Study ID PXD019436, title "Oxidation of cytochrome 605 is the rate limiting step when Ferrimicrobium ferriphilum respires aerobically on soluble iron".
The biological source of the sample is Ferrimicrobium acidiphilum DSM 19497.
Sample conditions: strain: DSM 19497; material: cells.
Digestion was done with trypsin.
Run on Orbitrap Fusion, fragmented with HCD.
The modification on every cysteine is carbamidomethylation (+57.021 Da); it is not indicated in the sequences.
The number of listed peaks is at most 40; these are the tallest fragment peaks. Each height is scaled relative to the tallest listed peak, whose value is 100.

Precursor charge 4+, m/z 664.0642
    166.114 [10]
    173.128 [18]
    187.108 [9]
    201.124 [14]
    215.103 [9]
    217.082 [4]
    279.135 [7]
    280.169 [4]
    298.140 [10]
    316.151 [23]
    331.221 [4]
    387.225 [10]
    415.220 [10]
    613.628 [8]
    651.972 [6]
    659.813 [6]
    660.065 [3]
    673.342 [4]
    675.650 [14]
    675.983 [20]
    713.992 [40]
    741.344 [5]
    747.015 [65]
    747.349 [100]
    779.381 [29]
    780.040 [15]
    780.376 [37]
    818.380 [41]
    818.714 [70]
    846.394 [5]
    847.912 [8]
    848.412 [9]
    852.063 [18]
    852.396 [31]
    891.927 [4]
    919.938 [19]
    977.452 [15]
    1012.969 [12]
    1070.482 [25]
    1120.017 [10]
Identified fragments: y2 +RR (331.221); y2^2 (166.114); y4^2 +LD (280.169); y11^2 (673.342); y13^2 +PD (779.381); y14^2 +H (847.912); y16^2 +GS (919.938); y16^3 (613.628); y17^2 +D (977.452); y17^3 (651.972); y18^2 +A (1012.969); y18^3 (675.650); y19^2 +D (1070.482); y19^3 (713.992); y20^2 +V (1120.017); y20^3 (747.015); y21^3 +V (780.040); y22^3 +D (818.380); y23^3 +T (852.063); b2 +VT (201.124); b3 +D (316.151); b4 +V (415.220); b3-H2O (298.140); a2 (173.128); a4 (387.225); prec-NH3^4 (659.813); internal DV-CO (187.108); internal DV (215.103); internal TD (217.082); prec-NH3^4+i (660.065); y18^3+i (675.983); y20^3+i (747.349); y21^3+i (780.376); y22^3+i (818.714); y14^2+i (848.412); y23^3+i (852.396)
Assignment: VTDVVDADGSHPDLTQEEADLDRR, 99%
Elemental formula: C108H173N33O45; Calculated monoisotopic mass: 2652.2263 Da; Bonds covered: 13 of 23; Protein's organism: Ferrimicrobium acidiphilum; Measured neutral mass: 2652.228 Da; Specificity: one end was not made by the enzyme; Order not shown by the fragments: G9-S10, P12-D13, L14-D20, L21-D22